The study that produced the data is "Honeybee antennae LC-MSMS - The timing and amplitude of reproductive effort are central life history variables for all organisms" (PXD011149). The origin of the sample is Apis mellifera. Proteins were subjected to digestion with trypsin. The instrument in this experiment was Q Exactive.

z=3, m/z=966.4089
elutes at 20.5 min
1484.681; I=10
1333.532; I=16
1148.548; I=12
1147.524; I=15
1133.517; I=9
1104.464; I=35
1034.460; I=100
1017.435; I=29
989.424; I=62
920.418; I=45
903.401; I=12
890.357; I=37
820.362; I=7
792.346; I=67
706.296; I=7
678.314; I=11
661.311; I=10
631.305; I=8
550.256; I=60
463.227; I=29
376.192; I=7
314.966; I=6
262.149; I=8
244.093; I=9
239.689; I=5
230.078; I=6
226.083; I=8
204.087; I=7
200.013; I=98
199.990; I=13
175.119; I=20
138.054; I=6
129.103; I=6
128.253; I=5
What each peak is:
m/z 175.119: y1
m/z 262.149: y2
m/z 376.192: y3
m/z 463.227: y4
m/z 550.256: y5
m/z 678.314: y6
m/z 792.346: y7
m/z 920.418: y8
m/z 1034.460: y9
m/z 1147.524: y10
m/z 890.357: b8
m/z 989.424: b9
m/z 1104.464: b10
m/z 1333.532: b12
m/z 903.401: y8-NH3
m/z 1017.435: y9-NH3
m/z 226.083: internal NE-H2O
m/z 230.078: internal DN
m/z 244.093: internal NE
First choice: DDGYRGPEVDNDSSNEINQNQSSNSR, probability 0.99
Theoretical neutral mass: 2896.2092 Da | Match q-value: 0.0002 | Protein: Mitoferrin-1 isoform X1 (552801, A0A7M7TFZ1) | Measured neutral mass: 2896.205 Da